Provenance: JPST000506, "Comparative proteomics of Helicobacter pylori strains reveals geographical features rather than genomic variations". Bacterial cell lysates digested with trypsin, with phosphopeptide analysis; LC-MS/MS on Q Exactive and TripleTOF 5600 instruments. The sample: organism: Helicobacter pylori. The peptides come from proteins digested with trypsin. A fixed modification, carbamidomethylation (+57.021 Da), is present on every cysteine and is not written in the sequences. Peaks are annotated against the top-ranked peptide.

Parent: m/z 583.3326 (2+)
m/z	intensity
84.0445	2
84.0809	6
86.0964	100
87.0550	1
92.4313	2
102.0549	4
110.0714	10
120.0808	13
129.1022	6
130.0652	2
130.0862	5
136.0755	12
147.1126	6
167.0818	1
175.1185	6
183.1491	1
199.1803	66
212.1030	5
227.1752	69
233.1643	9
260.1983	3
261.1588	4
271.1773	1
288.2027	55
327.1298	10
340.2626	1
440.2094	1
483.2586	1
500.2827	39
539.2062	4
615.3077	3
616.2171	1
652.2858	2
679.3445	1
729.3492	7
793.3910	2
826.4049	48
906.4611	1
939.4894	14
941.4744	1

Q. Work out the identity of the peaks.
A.
Imm-L/I	86.0964
Imm-N	87.0550
y1	175.1185
a2	199.1803
int. PN	212.1030
b2	227.1752
y2-NH3	271.1773
y2	288.2027
int. PND	327.1298
b3	340.2626
y4-NH3	483.2586
y4	500.2827
int. PNDPD	539.2062
y5	615.3077
y6	729.3492
y7	826.4049
y8	939.4894

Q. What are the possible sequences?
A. IILPNDPDLR
Chance of being right: 99%

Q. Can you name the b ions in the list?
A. b2 and b3.